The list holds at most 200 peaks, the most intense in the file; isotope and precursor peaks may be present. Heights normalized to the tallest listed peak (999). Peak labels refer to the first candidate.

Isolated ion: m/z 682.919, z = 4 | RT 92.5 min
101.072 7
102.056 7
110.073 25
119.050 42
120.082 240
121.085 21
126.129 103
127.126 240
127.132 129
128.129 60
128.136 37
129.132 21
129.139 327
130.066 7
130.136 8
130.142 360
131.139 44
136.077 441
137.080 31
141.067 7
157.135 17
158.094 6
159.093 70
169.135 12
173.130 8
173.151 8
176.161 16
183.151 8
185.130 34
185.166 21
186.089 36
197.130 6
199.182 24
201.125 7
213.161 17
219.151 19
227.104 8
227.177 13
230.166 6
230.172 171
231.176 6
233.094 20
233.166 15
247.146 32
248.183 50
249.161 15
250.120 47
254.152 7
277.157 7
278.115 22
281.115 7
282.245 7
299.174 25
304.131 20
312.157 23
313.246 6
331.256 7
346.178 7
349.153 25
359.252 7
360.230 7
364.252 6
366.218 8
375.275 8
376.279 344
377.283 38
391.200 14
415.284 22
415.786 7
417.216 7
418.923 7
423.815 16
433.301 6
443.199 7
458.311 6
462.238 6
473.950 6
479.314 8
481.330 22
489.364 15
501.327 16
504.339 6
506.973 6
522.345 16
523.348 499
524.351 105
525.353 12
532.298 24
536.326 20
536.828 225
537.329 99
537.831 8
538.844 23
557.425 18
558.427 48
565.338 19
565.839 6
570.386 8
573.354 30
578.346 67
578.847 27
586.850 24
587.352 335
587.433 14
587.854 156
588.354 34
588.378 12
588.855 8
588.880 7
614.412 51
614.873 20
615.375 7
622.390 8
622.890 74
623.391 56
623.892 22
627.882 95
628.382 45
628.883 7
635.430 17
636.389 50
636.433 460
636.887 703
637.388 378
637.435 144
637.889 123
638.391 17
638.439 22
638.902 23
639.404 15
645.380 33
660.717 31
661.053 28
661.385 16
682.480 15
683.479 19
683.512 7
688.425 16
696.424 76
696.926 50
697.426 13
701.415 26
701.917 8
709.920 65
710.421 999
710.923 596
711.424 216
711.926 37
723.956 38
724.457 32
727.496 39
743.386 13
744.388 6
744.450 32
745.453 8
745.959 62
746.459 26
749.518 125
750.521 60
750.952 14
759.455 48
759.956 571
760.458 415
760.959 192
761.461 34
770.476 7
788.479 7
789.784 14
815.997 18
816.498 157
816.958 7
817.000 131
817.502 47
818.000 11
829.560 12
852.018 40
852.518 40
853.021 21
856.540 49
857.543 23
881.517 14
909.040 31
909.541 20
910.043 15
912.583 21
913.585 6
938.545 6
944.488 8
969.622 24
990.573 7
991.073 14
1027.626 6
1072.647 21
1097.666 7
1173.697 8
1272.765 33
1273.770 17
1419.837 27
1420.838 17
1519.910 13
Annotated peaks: 376.279 (y1 +K(+229.16)) | 523.348 (y2 +F) | 636.433 (y3 +L) | 749.518 (y4 +I) | 912.583 (y5 +Y) | 1097.666 (y7 +AN) | 587.433 (b1 +(+229.16)-K(+229.16)) | 829.560 (b3 +LE) | 415.284 (b3^2) | 479.314 (b4^2 +Q) | 1072.647 (b5 +D) | 536.828 (b5^2) | 1173.697 (b6 +T) | 587.352 (b6^2) | 1272.765 (b7 +V) | 636.887 (b7^2) | 1419.837 (b8 +F) | 710.421 (b8^2) | 759.956 (b9^2 +V) | 816.498 (b10^2 +L) | 852.018 (b11^2 +A) | 909.040 (b12^2 +N) | 990.573 (b13^2 +Y) | 359.252 (y1-NH3) | 578.346 (b6-H2O^2) | 627.882 (b7-H2O^2) | 701.415 (b8-H2O^2) | 750.952 (b9-H2O^2) | 157.135 (internal LA-CO) | 158.094 (internal AN-CO) | 173.130 (internal TV-CO) | 185.130 (internal LA) | 185.166 (internal VL-CO) | 186.089 (internal AN) | 199.182 (internal IL-CO) | 201.125 (internal TV) | 213.161 (internal VL) | 219.151 (internal VF-CO) | 227.177 (internal IL) | 247.146 (internal VF) | 249.161 (internal YI-CO) | 250.120 (internal NY-CO) | 277.157 (internal YI) | 278.115 (internal NY) | 299.174 (internal LAN) | 349.153 (internal ANY) | 360.230 (internal FVL) | 391.200 (internal NYI) | 462.238 (internal LANY) | 101.072 (Imm-Q) | 102.056 (Imm-E) | 120.082 (Imm-F) | 136.077 (Imm-Y) | 230.172 (cleaved tag) | 126.129 (reporter) | 127.126 (reporter) | 127.132 (reporter) | 128.129 (reporter) | 128.136 (reporter) | 129.132 (reporter) | 129.139 (reporter) | 130.136 (reporter) | 130.142 (reporter) | 131.139 (reporter) | 121.085 (Imm-F iso1) | 137.080 (Imm-Y iso1) | 231.176 (cleaved tag iso1) | 377.283 (y1 iso1) | 415.786 (b3^2 iso1) | 524.351 (y2 iso1) | 525.353 (y2 iso2) | 537.329 (b5^2 iso1) | 537.831 (b5^2 iso2) | 578.847 (b6-H2O^2 iso1) | 587.854 (b6^2 iso1) | 588.354 (b6^2 iso2) | 588.855 (b6^2 iso3) | 628.382 (b7-H2O^2 iso1) | 628.883 (b7-H2O^2 iso2) | 637.388 (b7^2 iso1) | 637.435 (y3 iso1) | 637.889 (b7^2 iso2) | 638.391 (b7^2 iso3) | 638.439 (y3 iso2) | 701.917 (b8-H2O^2 iso1) | 710.923 (b8^2 iso1) | 711.424 (b8^2 iso2) | 711.926 (b8^2 iso3) | 750.521 (y4 iso1) | 760.458 (b9^2 iso1) | 760.959 (b9^2 iso2) | 761.461 (b9^2 iso3) | 817.000 (b10^2 iso1) | 817.502 (b10^2 iso2) | 818.000 (b10^2 iso3) | 852.518 (b11^2 iso1) | 853.021 (b11^2 iso2) | 909.541 (b12^2 iso1) | 910.043 (b12^2 iso2) | 913.585 (y5 iso1) | 991.073 (b13^2 iso1) | 1273.770 (b7 iso1) | 1420.838 (b8 iso1)
Leading candidate: (+229.16)-K(+229.16)LEQDTVFVLANYILFK(+229.16) 90%
Molecular formula: C122[13C]12H213N24[15N]3O32; Monoisotopic mass: 2727.6184 Da; Share of listed intensity explained: 84%; Bonds covered: 15 of 16; Species: Mus musculus; Observed mass: 2727.647 Da; Residues the ladder does not order: L2-E3

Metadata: The sample under study is from Mus musculus. Enzyme used for proteolysis: trypsin. Data were collected with HCD fragmentation on Q Exactive.